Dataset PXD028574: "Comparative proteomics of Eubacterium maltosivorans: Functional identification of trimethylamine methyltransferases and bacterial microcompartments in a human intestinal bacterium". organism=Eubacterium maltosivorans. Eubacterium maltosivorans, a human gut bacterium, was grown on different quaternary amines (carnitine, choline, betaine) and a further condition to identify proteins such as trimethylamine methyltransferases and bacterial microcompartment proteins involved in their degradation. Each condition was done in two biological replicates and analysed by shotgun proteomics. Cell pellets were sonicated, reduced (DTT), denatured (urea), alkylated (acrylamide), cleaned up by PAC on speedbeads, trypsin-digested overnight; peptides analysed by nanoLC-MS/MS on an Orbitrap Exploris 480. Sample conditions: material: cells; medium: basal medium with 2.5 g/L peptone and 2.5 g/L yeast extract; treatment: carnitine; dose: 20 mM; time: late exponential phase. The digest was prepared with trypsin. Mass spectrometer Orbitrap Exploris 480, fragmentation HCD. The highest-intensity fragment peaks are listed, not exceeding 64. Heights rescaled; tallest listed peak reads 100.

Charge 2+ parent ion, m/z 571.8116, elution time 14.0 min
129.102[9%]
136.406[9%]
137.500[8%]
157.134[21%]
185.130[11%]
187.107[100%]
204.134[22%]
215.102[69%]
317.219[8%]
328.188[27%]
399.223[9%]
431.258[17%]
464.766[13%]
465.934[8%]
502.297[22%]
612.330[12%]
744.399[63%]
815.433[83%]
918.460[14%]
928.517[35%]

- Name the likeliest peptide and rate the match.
  DVLANQANLGK (99%)

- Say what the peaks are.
  y1-H2O (129.10) | int. LA-CO (157.13) | int. LA (185.13) | a2 (187.11) | y2 (204.13) | b2 (215.10) | y3 (317.22) | b3 (328.19) | b4 (399.22) | y4 (431.26) | y9²⁺ (464.77) | y5 (502.30) | y7 (744.40) | y8 (815.43) | y9 (928.52)

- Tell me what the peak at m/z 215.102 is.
  The ion observed at m/z 215.102 is b2. It represents the first 2 residues (DV), charge 1+.

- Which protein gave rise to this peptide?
  Ferritin-like domain-containing protein (CPZ25_010205, A0A4P9C889), residues 331 to 341.

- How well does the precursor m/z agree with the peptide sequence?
  Calculated m/z: 571.8118; error: -0.4 ppm.

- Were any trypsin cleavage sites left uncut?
  No site was missed.